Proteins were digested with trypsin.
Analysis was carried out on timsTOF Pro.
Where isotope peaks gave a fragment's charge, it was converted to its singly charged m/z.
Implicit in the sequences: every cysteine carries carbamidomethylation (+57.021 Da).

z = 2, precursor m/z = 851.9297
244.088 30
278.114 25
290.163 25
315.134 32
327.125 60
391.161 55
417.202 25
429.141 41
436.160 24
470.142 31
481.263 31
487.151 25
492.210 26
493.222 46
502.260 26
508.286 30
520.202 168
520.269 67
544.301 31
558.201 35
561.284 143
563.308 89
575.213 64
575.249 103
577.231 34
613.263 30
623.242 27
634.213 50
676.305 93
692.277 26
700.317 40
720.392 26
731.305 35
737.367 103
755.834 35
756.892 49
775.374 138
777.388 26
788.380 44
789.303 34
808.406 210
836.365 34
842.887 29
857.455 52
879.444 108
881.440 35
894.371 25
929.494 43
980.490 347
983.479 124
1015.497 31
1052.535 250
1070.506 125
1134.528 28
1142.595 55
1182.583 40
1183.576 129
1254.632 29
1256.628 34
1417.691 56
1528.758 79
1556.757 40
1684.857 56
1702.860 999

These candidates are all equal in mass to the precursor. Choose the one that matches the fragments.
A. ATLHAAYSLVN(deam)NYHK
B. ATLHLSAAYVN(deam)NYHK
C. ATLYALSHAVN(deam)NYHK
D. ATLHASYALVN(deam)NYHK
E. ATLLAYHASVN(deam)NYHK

Which one? C, ATLYALSHAVN(deam)NYHK.

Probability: 98%
Ion assignments:
561.284	y4
676.305	y5
775.374	y6
983.479	y8
1070.506	y9
1183.576	y10
1254.632	y11
1417.691	y12
520.269	b5
720.392	b7
857.455	b8
1142.595	b11
1256.628	b12
1556.757	b14
756.892	y13-18^2+
502.260	b5-18
1528.758	a14
1702.860	p
492.210	int VN(deam)NY